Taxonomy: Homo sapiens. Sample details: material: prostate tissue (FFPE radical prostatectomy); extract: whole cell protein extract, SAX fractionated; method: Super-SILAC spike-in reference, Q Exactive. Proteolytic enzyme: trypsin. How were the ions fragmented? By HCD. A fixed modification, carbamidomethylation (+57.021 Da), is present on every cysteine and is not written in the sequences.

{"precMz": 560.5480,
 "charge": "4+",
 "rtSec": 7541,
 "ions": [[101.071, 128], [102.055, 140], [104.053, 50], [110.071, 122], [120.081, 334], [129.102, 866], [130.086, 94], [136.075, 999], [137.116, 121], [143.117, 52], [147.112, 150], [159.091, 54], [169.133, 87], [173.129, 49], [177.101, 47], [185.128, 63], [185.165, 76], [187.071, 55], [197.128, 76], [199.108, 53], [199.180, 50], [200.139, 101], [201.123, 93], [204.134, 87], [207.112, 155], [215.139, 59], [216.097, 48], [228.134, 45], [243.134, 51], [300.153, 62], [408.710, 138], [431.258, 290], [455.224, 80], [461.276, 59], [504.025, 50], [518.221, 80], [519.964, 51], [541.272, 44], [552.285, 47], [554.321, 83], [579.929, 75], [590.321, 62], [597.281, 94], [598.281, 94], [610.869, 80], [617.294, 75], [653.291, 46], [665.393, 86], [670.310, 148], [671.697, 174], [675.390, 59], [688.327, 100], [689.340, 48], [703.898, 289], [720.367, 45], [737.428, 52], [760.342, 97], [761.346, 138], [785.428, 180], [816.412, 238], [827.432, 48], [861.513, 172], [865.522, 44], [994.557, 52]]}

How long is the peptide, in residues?
Residue count: 19.

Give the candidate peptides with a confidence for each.
KNPDSQYGELIEKYIKEGK, almost certain

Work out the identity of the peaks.
101.071,imm(Q)
102.055,imm(E)
129.102,y1-H2O+
130.086,y1-NH3+
136.075,imm(Y)
147.112,y1+
204.134,y2+
300.153,int GEL
455.224,b4+
461.276,y4+
554.321,y9++
610.869,y10++
653.291,b6-NH3+
670.310,b6+
675.390,y11++
703.898,y12++
737.428,y6+
785.428,y13++
865.522,y7+
994.557,y8+

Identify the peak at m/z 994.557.
m/z 994.557 is labelled y8+, which refers to the last 8 residues (EKYIKEGK), charge 1+.

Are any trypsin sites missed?
It contains 3, located after K1, K13 and K16.

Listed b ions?
b4 and b6.

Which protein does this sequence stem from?
UMP-CMP kinase (CMPK1, P30085), residues 43 to 61.